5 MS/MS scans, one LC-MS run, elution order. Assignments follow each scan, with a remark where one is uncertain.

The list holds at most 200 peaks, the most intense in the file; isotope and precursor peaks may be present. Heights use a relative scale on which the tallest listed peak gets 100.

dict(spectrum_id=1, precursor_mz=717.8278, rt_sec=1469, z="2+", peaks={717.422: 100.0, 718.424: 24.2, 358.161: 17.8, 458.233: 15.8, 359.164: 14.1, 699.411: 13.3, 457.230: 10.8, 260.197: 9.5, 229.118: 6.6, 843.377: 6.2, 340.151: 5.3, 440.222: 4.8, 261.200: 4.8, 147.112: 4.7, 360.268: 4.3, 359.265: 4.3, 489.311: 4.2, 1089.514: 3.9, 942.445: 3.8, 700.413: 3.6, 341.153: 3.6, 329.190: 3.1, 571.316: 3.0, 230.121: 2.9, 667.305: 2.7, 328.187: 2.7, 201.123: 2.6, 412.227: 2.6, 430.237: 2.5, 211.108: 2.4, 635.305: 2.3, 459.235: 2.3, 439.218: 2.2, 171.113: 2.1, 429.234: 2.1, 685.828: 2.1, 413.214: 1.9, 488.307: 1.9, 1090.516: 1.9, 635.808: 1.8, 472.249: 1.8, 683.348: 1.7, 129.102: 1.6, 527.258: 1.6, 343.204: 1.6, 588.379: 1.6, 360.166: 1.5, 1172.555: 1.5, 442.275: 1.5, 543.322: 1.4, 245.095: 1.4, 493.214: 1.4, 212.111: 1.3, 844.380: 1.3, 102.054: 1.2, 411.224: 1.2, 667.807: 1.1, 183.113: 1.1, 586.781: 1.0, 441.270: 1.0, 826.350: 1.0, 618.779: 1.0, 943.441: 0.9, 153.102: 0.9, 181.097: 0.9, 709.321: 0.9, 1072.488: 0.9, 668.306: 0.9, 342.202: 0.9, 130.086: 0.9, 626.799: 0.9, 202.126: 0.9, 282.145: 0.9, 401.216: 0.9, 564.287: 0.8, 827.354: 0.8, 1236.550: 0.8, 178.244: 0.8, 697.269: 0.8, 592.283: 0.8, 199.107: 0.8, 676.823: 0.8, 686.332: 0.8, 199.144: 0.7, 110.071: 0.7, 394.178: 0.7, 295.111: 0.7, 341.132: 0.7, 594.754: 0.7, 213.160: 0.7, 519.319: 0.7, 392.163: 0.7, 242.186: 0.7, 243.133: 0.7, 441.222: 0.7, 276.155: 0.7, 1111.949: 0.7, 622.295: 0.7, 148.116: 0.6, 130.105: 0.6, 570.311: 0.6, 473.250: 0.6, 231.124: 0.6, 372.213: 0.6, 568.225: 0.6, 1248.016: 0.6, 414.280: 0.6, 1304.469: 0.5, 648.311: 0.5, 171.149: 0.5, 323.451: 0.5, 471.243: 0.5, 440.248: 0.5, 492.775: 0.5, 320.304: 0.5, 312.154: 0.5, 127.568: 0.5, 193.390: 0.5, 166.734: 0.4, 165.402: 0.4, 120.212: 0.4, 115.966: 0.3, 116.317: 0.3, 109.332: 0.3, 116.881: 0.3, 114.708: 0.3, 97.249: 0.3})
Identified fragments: 147.112 (y1) | 276.155 (y2) | 413.214 (y3) | 527.258 (y4) | 683.348 (y6) | 843.377 (y7) | 942.445 (y8) | 1089.514 (y9) | 1236.550 (y10) | 618.779 (y10 2+) | 667.305 (y11 2+) | 199.107 (b2) | 493.214 (b4) | 592.283 (b5) | 129.102 (y1-H2O) | 130.086 (y1-NH3) | 826.350 (y7-NH3) | 1072.488 (y9-NH3) | 1172.555 (y10-CH4SO) | 586.781 (y10-CH4SO 2+) | 635.305 (y11-CH4SO 2+) | 181.097 (b2-H2O) | 282.145 (b3-CH4SO) | 171.113 (a2) | 564.287 (a5) | 685.828 (precursor-CH4SO 2+) | 709.321 (precursor-NH3 2+) | 102.054 (imm. E) | 110.071 (imm. H) | 148.116 (y1 isotope) | 635.808 (y11-CH4SO 2+ isotope) | 667.807 (y11 2+ isotope) | 668.306 (y11 2+ 2nd isotope) | 686.332 (precursor-CH4SO 2+ isotope) | 827.354 (y7-NH3 isotope) | 844.380 (y7 isotope) | 943.441 (y8 isotope) | 1090.516 (y9 isotope)
First choice: TPM(+15.99)FVC(+57.02)GVNHEK (confidence 99%)
Mods: oxidation on M3 and carbamidomethylation on C6; Elemental formula: C61H95N17O19S2; Bond coverage: 10 of 11; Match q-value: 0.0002

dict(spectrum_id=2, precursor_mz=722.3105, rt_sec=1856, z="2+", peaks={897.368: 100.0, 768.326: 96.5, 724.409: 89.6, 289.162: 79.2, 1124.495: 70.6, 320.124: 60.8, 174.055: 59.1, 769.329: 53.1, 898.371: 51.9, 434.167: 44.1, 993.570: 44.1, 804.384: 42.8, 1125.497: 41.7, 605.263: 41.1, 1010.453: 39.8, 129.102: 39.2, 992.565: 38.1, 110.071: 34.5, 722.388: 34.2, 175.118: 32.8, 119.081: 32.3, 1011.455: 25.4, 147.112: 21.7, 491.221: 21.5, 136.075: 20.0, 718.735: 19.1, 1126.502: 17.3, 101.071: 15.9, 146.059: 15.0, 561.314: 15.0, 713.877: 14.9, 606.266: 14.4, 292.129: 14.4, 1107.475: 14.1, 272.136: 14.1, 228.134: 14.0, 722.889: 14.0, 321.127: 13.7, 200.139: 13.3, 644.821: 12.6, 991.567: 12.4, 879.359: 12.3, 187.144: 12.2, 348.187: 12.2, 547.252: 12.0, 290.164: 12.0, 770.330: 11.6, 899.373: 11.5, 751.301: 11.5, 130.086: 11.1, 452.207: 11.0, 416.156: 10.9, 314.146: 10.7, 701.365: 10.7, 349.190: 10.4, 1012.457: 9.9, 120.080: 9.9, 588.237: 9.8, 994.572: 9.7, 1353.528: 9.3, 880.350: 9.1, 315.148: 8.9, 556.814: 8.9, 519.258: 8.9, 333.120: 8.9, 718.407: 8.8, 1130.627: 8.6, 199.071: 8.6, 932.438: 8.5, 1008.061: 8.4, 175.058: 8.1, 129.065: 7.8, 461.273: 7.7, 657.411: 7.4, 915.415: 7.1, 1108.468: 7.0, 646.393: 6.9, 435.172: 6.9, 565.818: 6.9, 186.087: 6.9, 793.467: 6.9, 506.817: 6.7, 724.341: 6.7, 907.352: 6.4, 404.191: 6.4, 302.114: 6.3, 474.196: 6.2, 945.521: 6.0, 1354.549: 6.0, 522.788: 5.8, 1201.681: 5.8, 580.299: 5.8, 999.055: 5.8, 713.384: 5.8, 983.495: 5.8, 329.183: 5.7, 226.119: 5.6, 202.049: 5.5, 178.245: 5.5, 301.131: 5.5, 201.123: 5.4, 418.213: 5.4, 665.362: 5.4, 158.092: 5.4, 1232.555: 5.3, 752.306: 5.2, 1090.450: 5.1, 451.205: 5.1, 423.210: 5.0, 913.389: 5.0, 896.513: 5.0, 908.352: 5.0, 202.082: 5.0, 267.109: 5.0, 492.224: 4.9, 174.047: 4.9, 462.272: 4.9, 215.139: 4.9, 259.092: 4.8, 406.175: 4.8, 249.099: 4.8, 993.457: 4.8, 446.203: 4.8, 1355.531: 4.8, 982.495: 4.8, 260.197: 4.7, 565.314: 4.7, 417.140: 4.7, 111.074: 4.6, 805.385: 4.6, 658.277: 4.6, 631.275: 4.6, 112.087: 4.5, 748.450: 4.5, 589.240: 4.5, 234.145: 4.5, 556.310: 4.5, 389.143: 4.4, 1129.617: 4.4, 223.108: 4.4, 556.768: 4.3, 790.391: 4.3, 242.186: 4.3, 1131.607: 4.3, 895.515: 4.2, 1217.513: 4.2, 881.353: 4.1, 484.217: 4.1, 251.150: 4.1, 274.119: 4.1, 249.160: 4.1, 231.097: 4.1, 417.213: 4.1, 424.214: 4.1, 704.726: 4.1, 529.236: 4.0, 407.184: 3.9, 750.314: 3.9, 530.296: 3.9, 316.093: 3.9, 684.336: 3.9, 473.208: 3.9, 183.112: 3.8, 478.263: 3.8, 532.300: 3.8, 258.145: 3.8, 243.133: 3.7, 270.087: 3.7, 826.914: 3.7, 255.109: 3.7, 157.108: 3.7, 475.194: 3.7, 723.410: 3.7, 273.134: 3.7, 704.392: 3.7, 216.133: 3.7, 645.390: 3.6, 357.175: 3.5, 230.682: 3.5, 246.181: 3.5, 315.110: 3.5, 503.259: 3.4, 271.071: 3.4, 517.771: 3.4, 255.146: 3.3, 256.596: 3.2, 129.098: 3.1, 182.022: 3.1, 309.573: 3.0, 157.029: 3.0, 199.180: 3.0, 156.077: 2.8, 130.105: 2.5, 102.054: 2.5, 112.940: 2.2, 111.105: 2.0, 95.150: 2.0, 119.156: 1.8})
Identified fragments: 175.118 (y1) | 289.162 (y2) | 404.191 (y3) | 491.221 (y4) | 605.263 (y5) | 768.326 (y6) | 897.368 (y7) | 1010.453 (y8) | 1124.495 (y9) | 320.124 (b2) | 434.167 (b3) | 547.252 (b4) | 157.108 (y1-H2O) | 158.092 (y1-NH3) | 272.136 (y2-NH3) | 473.208 (y4-H2O) | 474.196 (y4-NH3) | 588.237 (y5-NH3) | 750.314 (y6-H2O) | 751.301 (y6-NH3) | 879.359 (y7-H2O) | 880.350 (y7-NH3) | 1107.475 (y9-NH3) | 302.114 (b2-H2O) | 416.156 (b3-H2O) | 417.140 (b3-NH3) | 529.236 (b4-H2O) | 658.277 (b5-H2O) | 292.129 (a2) | 406.175 (a3) | 519.258 (a4) | 200.139 (NL-CO internal) | 202.082 (NS internal) | 215.139 (LE-CO internal) | 228.134 (NL internal) | 243.133 (LE internal) | 333.120 (W(+31.99)N internal) | 357.175 (NLE internal) | 446.203 (W(+31.99)NL internal) | 102.054 (imm. E) | 112.087 (imm. R-NH3) | 136.075 (imm. Y) | 290.164 (y2 isotope) | 321.127 (b2 isotope) | 435.172 (b3 isotope) | 492.224 (y4 isotope) | 589.240 (y5-NH3 isotope) | 606.266 (y5 isotope) | 752.306 (y6-NH3 isotope) | 769.329 (y6 isotope) | 770.330 (y6 2nd isotope) | 881.353 (y7-NH3 isotope) | 898.371 (y7 isotope) | 899.373 (y7 2nd isotope) | 1011.455 (y8 isotope) | 1012.457 (y8 2nd isotope) | 1108.468 (y9-NH3 isotope) | 1125.497 (y9 isotope) | 1126.502 (y9 2nd isotope)
First choice: TW(+31.99)NLEYNSDNR (confidence 90%)
Mods: dioxidation on W2; Elemental formula: C60H86N18O24; Bond coverage: 9 of 10; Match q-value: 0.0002

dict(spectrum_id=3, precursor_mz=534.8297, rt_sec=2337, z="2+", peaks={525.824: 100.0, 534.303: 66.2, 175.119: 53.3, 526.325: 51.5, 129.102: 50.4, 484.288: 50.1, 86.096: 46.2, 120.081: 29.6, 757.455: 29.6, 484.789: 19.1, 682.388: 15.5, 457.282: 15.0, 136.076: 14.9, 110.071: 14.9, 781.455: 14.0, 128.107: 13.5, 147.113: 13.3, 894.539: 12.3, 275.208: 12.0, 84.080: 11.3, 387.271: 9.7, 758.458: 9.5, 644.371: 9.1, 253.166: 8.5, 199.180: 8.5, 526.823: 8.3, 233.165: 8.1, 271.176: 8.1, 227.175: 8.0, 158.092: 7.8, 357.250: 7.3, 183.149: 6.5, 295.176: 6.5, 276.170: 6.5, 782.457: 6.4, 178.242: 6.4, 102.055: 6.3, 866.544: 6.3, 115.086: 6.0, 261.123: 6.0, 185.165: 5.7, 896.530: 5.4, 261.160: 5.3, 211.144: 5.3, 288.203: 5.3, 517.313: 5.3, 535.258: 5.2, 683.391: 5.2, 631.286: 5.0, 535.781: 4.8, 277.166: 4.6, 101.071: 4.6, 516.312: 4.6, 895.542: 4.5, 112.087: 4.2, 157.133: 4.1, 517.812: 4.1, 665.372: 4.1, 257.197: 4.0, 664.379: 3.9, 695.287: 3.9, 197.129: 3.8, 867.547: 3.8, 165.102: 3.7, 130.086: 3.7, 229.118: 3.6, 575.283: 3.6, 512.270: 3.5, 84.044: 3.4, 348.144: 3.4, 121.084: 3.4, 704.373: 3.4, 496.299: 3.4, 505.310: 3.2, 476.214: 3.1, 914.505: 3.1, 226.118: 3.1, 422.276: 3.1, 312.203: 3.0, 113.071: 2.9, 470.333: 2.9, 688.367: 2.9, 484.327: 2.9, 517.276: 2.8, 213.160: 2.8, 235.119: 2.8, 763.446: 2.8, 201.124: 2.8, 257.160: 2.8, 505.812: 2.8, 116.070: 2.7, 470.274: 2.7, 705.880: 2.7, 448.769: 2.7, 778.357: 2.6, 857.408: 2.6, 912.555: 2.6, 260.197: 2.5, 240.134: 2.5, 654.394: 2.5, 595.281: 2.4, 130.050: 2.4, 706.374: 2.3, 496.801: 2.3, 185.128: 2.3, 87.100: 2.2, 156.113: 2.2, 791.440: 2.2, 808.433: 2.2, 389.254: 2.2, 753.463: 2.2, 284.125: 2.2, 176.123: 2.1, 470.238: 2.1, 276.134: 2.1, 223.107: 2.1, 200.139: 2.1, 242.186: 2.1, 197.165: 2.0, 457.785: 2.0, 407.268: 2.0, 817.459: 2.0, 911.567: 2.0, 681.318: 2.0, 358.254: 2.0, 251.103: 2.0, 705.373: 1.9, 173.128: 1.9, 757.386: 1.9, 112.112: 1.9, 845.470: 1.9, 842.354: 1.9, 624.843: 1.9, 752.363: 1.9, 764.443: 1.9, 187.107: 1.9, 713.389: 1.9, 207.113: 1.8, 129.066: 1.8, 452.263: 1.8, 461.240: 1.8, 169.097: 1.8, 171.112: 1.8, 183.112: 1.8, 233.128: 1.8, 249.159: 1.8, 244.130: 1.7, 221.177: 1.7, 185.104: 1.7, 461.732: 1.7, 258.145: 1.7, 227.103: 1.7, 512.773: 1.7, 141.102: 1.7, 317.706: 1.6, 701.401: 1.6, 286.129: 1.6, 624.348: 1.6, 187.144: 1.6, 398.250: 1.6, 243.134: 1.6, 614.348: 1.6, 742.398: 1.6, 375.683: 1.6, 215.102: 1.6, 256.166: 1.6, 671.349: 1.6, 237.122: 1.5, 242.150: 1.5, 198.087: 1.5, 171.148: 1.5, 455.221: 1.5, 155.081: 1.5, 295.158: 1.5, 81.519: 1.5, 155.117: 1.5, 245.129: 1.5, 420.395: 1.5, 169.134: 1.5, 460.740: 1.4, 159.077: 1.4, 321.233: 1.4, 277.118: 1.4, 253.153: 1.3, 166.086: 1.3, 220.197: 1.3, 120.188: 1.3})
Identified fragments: 175.119 (y1) | 288.203 (y2) | 387.271 (y3) | 516.312 (y4) | 644.371 (y5) | 757.455 (y6) | 457.282 (y7 2+) | 312.203 (b2) | 682.388 (b5) | 781.455 (b6) | 894.539 (b7) | 158.092 (y1-NH3) | 271.176 (y2-NH3) | 896.530 (y7-NH3) | 448.769 (y7-NH3 2+) | 295.176 (b2-NH3) | 664.379 (b5-H2O) | 763.446 (b6-H2O) | 128.107 (a1) | 654.394 (a5) | 753.463 (a6) | 866.544 (a7) | 525.824 (precursor-H2O 2+) | 185.165 (VL-CO internal) | 201.124 (EV-CO internal) | 213.160 (VL internal) | 229.118 (EV internal) | 242.150 (LQ internal) | 398.250 (RLQ internal) | 84.044 (imm. E-H2O) | 86.096 (imm. L/I) | 101.071 (imm. Q) | 102.055 (imm. E) | 112.087 (imm. R-NH3) | 87.100 (imm. L/I isotope) | 176.123 (y1 isotope) | 457.785 (y7 2+ isotope) | 526.325 (precursor-H2O 2+ isotope) | 526.823 (precursor-H2O 2+ 2nd isotope) | 683.391 (b5 isotope) | 758.458 (y6 isotope) | 764.443 (b6-H2O isotope) | 782.457 (b6 isotope) | 867.547 (a7 isotope) | 895.542 (b7 isotope)
First choice: (+42.01)-LRLQEVLR (confidence 80%)

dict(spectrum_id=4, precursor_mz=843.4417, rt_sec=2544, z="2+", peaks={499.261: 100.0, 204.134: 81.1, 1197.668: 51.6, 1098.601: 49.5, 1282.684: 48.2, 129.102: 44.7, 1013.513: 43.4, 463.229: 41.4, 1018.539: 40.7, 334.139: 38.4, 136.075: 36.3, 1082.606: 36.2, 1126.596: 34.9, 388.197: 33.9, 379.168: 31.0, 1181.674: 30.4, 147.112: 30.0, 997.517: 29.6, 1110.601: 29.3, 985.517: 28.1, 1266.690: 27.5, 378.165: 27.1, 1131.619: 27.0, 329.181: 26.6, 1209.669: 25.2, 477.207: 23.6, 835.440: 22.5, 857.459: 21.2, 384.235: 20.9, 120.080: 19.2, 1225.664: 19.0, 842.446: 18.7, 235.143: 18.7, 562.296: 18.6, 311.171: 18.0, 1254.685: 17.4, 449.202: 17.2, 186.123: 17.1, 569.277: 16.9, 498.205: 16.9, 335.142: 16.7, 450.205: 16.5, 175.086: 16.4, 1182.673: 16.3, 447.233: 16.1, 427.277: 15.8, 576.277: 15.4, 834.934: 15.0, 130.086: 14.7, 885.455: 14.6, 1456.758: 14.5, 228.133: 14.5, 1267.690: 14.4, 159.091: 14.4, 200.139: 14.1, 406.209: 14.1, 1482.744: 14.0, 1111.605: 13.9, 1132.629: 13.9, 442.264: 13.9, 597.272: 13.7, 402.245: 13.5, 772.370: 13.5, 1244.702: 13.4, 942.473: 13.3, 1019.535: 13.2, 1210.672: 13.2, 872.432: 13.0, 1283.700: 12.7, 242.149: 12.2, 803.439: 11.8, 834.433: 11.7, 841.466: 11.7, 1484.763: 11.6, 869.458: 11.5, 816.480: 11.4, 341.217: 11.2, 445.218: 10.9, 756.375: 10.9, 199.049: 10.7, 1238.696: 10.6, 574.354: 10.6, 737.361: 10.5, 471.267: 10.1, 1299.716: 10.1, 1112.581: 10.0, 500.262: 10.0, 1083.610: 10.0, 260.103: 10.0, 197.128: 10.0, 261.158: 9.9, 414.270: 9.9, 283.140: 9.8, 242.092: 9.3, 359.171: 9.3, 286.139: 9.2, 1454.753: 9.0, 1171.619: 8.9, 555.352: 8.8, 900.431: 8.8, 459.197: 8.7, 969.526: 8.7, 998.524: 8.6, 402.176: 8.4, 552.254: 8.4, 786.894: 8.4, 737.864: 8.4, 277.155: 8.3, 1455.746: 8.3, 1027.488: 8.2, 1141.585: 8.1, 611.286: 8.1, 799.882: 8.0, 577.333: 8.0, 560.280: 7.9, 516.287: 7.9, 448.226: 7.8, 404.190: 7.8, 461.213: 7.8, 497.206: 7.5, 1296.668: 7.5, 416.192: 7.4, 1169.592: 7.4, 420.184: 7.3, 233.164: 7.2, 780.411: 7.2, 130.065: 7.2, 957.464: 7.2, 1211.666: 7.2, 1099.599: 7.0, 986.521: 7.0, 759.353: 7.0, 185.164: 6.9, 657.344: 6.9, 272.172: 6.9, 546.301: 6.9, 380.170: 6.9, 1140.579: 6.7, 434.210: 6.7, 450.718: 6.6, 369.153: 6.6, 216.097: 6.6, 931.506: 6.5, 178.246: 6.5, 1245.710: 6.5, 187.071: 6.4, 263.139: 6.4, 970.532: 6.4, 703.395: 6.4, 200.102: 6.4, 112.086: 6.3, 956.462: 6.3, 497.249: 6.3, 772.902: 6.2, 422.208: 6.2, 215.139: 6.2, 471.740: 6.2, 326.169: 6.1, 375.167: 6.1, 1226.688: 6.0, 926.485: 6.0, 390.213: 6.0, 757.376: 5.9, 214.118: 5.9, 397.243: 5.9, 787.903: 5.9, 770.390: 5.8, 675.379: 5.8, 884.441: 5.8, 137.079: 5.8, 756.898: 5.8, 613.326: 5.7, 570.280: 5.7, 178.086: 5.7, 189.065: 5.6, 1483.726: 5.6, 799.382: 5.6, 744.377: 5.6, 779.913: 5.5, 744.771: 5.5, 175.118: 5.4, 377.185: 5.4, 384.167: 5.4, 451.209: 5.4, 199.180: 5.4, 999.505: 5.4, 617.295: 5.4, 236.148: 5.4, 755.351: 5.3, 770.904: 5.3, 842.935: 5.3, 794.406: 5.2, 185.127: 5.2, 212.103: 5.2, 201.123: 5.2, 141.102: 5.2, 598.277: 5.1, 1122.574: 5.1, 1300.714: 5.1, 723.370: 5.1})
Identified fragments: 147.112 (y1) | 204.134 (y2) | 390.213 (y3) | 447.233 (y4) | 576.277 (y5) | 786.894 (y14 2+) | 228.133 (b2) | 384.235 (b3) | 499.261 (b4) | 756.375 (b6) | 869.458 (b7) | 926.485 (b8) | 997.517 (b9) | 1110.601 (b10) | 1296.668 (b12) | 1482.744 (b13) | 770.390 (b14 2+) | 129.102 (y1-H2O) | 130.086 (y1-NH3) | 186.123 (y2-H2O) | 200.139 (a2) | 471.267 (a4) | 841.466 (a7) | 969.526 (a9) | 1082.606 (a10) | 1454.753 (a13) | 834.433 (precursor-H2O 2+) | 242.149 (AIG internal) | 112.086 (imm. R-NH3) | 159.091 (imm. W) | 500.262 (b4 isotope) | 757.376 (b6 isotope) | 834.934 (precursor-H2O 2+ isotope) | 835.440 (precursor-H2O 2+ 2nd isotope) | 970.532 (a9 isotope) | 998.524 (b9 isotope) | 1083.610 (a10 isotope) | 1111.605 (b10 isotope) | 1455.746 (a13 isotope) | 1456.758 (a13 2nd isotope)
First choice: INRDWAIGAIEGWGK (confidence 75%)

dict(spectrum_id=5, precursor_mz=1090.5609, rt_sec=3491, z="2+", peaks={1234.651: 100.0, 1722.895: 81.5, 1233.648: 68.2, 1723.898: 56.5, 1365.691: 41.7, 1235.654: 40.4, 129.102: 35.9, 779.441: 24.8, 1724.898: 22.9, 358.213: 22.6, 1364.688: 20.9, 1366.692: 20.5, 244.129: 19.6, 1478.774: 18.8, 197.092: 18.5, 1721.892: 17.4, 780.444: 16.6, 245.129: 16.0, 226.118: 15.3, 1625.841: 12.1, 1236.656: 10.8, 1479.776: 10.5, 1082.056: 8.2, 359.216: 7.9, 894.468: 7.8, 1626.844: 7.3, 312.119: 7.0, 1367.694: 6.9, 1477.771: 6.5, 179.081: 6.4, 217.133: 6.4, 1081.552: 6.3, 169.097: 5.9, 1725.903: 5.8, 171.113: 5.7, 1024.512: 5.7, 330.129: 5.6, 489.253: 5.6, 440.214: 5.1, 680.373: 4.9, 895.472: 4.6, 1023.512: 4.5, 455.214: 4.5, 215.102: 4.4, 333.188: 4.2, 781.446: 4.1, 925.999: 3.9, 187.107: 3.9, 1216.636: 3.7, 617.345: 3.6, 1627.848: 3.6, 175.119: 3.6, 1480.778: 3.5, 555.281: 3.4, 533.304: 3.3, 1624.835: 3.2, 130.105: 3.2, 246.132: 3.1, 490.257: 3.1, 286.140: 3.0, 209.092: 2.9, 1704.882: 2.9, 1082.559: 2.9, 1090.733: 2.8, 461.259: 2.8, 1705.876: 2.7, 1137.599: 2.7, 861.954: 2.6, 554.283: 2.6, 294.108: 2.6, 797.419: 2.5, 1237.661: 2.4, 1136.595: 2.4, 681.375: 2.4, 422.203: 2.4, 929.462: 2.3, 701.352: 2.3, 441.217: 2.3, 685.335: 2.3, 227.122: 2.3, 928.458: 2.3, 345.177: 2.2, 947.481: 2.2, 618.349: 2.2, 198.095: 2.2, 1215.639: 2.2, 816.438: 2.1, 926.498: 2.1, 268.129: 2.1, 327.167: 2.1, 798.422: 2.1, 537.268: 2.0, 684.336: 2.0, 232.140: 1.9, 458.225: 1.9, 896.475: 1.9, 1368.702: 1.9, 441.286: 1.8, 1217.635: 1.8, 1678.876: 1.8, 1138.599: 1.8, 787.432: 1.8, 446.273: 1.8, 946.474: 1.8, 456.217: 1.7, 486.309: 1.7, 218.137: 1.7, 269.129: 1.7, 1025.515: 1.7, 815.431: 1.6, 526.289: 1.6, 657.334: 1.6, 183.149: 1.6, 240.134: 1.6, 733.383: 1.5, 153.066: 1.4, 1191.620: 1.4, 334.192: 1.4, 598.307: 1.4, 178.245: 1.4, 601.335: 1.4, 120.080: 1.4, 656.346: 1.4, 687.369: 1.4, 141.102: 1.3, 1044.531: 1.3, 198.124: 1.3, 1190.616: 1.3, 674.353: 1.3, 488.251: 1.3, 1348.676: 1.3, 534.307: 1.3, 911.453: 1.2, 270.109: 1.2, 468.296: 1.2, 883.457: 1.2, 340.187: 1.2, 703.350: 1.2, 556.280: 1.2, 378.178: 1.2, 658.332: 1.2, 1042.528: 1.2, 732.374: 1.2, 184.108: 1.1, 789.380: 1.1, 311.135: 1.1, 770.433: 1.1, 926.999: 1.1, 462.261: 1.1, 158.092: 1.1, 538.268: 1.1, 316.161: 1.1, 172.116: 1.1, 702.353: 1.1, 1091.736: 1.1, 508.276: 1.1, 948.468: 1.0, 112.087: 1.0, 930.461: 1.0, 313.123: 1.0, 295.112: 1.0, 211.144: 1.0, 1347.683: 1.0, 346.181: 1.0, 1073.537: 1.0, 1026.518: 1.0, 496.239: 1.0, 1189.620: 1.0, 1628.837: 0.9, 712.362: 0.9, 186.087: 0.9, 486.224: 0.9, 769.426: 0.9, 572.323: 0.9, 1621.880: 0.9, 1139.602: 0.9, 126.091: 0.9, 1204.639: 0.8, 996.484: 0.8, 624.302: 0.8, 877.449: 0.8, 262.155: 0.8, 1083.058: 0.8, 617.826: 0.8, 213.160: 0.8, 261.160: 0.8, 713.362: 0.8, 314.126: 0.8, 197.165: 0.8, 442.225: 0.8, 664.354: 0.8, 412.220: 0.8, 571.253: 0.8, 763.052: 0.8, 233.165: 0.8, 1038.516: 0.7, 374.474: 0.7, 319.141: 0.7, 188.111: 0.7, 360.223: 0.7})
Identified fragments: 175.119 (y1) | 232.140 (y2) | 333.188 (y3) | 446.273 (y4) | 533.304 (y5) | 680.373 (y6) | 779.441 (y7) | 894.468 (y8) | 1023.512 (y9) | 1136.595 (y10) | 1233.648 (y11) | 1364.688 (y12) | 1477.771 (y13) | 1624.835 (y14) | 1721.892 (y15) | 158.092 (y1-NH3) | 316.161 (y3-NH3) | 877.449 (y8-NH3) | 1215.639 (y11-H2O) | 270.109 (b3-H2O) | 685.335 (b6-H2O) | 929.462 (b8-H2O) | 1081.552 (precursor-H2O 2+) | 340.187 (PIE internal) | 358.213 (PFL internal) | 455.214 (PIED internal) | 489.253 (PFLM internal) | 554.283 (PIEDV internal) | 701.352 (PIEDVF internal) | 112.087 (imm. R-NH3) | 120.080 (imm. F) | 334.192 (y3 isotope) | 359.216 (PFL internal isotope) | 360.223 (PFL internal 2nd isotope) | 456.217 (PIED internal isotope) | 490.257 (PFLM internal isotope) | 534.307 (y5 isotope) | 681.375 (y6 isotope) | 702.353 (PIEDVF internal isotope) | 780.444 (y7 isotope) | 781.446 (y7 2nd isotope) | 895.472 (y8 isotope) | 896.475 (y8 2nd isotope) | 930.461 (b8-H2O isotope) | 1024.512 (y9 isotope) | 1025.515 (y9 2nd isotope) | 1026.518 (y9 3rd isotope) | 1082.056 (precursor-H2O 2+ isotope) | 1082.559 (precursor-H2O 2+ 2nd isotope) | 1083.058 (precursor-H2O 2+ 3rd isotope) | 1137.599 (y10 isotope) | 1138.599 (y10 2nd isotope) | 1139.602 (y10 3rd isotope) | 1234.651 (y11 isotope) | 1235.654 (y11 2nd isotope) | 1236.656 (y11 3rd isotope)
First choice: ATDK(+43.01)PFLMPIEDVFSITGR (confidence 85%); alternatively (+43.01)-ATDKPFLMPIEDVFSITGR (confidence 5%)
Positional isomers that this scan does not fully resolve.
Mods: carbamylation on K4; Elemental formula: C98H154N24O30S; Bond coverage: 15 of 18; Protein match: Elongation factor Tu (tuf, A0A2G9IHV0)

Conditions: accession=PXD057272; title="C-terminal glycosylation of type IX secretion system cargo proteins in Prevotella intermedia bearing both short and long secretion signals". The sample was taken from Prevotella intermedia ATCC 25611 = DSM 20706. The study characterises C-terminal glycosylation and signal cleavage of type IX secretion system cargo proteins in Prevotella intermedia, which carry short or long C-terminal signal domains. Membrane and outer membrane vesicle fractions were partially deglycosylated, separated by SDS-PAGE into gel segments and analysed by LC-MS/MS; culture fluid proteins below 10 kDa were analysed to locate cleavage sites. The sample: strain: ATCC 25611; medium: brain-heart infusion and tryptic soy broth with hemin, vitamin K and cysteine; time: 24 h growth. Cleavage enzyme: trypsin. The instrument used was Orbitrap Fusion Lumos.